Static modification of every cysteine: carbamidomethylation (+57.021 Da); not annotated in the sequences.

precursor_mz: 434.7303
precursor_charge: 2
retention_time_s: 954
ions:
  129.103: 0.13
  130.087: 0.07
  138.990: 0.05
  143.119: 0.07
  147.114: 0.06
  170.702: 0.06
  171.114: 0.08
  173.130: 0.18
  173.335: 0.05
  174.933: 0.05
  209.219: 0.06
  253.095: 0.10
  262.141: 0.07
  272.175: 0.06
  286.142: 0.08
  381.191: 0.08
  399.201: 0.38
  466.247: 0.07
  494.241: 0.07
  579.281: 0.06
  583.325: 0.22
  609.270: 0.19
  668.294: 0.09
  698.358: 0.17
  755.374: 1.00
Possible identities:
#1 IGDAIHDK	confident, 99%
Mods: none; Chemical formula: C37H61N11O13; Error: +1.2 ppm; Intensity explained: 72%; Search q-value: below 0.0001; Protein match: Ankyrin-1-like isoform X1 (LOC113497879, A0A7E5VYS0); Location: 2064-2071; Organism: Trichoplusia ni; Neutral mass: 867.446 Da; Order not fixed by the main ion series: A4-I5
Fragment ions: {"y1-18": 129.103, "y1-17": 130.087, "a2": 143.119, "y1": 147.114, "b2": 171.114, "internal-HD": 253.095, "y2": 262.141, "b3": 286.142, "y3-18": 381.191, "y3": 399.201, "y5": 583.325, "y6": 698.358, "y7": 755.374}

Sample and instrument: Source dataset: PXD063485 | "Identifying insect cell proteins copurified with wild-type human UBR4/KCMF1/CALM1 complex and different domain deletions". Sample from Trichoplusia ni. Cleavage enzyme: trypsin. Mass spectrometer Orbitrap Exploris 480, fragmentation HCD.